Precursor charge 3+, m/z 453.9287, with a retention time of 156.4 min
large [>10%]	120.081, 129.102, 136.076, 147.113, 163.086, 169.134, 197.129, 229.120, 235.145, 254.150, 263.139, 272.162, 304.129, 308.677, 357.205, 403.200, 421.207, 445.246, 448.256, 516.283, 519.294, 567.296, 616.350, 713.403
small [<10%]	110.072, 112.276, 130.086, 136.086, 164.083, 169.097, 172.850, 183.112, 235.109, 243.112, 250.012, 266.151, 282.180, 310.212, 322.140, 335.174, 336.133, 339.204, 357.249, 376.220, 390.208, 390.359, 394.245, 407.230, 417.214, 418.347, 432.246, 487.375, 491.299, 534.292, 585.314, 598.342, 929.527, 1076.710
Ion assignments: y6 616.350, y7++ 357.205, y7 713.403, y5 519.294, imm(Y) 136.076, b2 263.139, a2 235.145, b5-H2O 516.283, y6++ 308.677, int(ISA-H2O) 254.150, y1 147.113, y1-H2O 129.102, b4-H2O 445.246, int(ISA) 272.162, int(PPALGM) 567.296, y4 448.256, b5 534.292, int(PA) 169.097, y1-NH3 130.086, y3 335.174, int(AIP) 282.180, int(PALG) 339.204, b3 376.220, int(PPA) 266.151
Putative peptide: YVISAIPPALGMK 0.99
Mods: none
Molecular formula: C64H106N14O16S
Calculated monoisotopic mass: 1358.7632 Da
Explained intensity: 67%
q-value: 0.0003
Protein's organism: Mus musculus
Observed mass: 1358.764 Da
Order not fixed by the main ion series: Y1-V2, S4-A5, G11-M12

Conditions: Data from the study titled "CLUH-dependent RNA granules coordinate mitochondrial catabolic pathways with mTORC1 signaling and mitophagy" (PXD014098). This one is from Mus musculus. Conditions of this sample: material: primary hepatocytes; genotype: liver-specific Cluh knockout. The proteins were cleaved with trypsin. Instrument: Q Exactive; fragmentation: HCD.